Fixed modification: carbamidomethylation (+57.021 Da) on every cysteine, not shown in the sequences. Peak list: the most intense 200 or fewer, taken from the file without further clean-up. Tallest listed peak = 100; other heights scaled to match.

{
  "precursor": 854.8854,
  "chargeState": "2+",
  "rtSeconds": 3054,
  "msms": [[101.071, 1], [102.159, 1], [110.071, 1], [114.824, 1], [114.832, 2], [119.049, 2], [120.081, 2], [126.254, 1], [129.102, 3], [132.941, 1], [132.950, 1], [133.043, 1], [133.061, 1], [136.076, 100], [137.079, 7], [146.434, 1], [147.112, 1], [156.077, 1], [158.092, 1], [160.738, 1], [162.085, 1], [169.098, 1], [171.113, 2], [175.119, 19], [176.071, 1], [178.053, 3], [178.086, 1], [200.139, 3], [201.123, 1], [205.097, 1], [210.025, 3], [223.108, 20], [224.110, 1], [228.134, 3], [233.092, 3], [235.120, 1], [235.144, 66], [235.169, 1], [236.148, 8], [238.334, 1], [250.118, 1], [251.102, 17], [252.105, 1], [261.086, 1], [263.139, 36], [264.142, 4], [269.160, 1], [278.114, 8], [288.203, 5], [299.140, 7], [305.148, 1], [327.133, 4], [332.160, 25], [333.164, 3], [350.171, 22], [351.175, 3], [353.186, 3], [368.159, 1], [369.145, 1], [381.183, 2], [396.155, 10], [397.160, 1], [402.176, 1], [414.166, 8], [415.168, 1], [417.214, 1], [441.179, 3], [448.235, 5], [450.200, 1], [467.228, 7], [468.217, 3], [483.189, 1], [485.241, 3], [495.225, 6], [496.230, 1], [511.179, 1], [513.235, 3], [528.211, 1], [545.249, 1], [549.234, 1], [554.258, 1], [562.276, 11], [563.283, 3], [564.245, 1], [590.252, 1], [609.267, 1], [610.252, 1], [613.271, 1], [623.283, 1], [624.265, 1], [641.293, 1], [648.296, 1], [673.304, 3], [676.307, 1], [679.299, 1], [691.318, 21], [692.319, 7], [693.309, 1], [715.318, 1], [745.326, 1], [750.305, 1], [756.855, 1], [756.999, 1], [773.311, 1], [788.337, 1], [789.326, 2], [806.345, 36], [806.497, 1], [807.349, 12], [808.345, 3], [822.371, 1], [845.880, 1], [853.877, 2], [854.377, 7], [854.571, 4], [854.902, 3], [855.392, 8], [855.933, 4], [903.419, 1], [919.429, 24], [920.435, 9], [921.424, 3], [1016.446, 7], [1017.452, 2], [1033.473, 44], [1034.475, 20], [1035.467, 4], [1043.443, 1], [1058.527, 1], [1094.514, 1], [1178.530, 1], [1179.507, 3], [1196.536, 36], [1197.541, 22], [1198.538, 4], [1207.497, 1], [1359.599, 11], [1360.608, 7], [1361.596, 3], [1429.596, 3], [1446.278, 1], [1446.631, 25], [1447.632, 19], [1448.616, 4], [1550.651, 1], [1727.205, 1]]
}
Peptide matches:
- VYSYYNLDENCIR (0.99)
Mods: only the fixed ones
Calculated mass: 1707.7563 Da
Mass error: -0.0 ppm
Explained intensity: 86%
Bond coverage: 11 of 12
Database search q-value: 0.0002
Organism: Felis catus
Precursor neutral mass: 1707.756 Da
Order taken from the database: V1-Y2
Labelled peaks: imm. C(cam) = 133.043 | imm. Y = 136.076 | imm. Y isotope = 137.079 | y1-NH3 = 158.092 | y1 = 175.119 | int NL-CO = 200.139 | int YS-CO = 223.108 | int YS-CO isotope = 224.110 | int NL = 228.134 | int YS-H2O = 233.092 | a2 = 235.144 | a2 isotope = 236.148 | int YN-CO = 250.118 | int YS = 251.102 | int YS isotope = 252.105 | b2 = 263.139 | b2 isotope = 264.142 | int YN = 278.114 | y2 = 288.203 | int YY-CO = 299.140 | int YY = 327.133 | b3-H2O = 332.160 | b3-H2O isotope = 333.164 | b3 = 350.171 | b3 isotope = 351.175 | int YSY-H2O = 396.155 | int YSY-H2O isotope = 397.160 | int YSY = 414.166 | int YSY isotope = 415.168 | int YYN = 441.179 | y3 = 448.235 | a4 = 485.241 | b4-H2O = 495.225 | b4-H2O isotope = 496.230 | b4 = 513.235 | int SYYN = 528.211 | y4-NH3 = 545.249 | int YYNL = 554.258 | y4 = 562.276 | y4 isotope = 563.283 | y9-NH3 2+ = 590.252 | y5-H2O = 673.304 | y5 = 691.318 | y5 isotope = 692.319 | b6-NH3 = 773.311 | y6-H2O = 788.337 | y6-NH3 = 789.326 | y6 = 806.345 | y6 isotope = 807.349 | y6 2nd isotope = 808.345 | prec-H2O 2+ = 845.880 | b7 = 903.419 | y7 = 919.429 | y7 isotope = 920.435 | y8-NH3 = 1016.446 | y8-NH3 isotope = 1017.452 | y8 = 1033.473 | y8 isotope = 1034.475 | y9-H2O = 1178.530 | y9-NH3 = 1179.507 | y9 = 1196.536 | y9 isotope = 1197.541 | y9 2nd isotope = 1198.538 | y10 = 1359.599 | y10 isotope = 1360.608 | y11-NH3 = 1429.596 | y11 = 1446.631 | y11 isotope = 1447.632

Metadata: Sample species: Felis catus. AA amyloid fibrils were extracted post-mortem from the kidney of a domestic short hair cat that died of renal failure in a shelter with high AA amyloidosis prevalence. The fibril extract was analysed by cryo-EM for structure and by LC-MS/MS to identify the fibril protein (serum amyloid A). There is a single proteomics run and no comparison groups. The sample: strain: domestic short hair; material: kidney; health: AA amyloidosis with renal failure; setting: animal shelter. enzyme=trypsin. Fragment spectra were generated by HCD and measured on Q Exactive.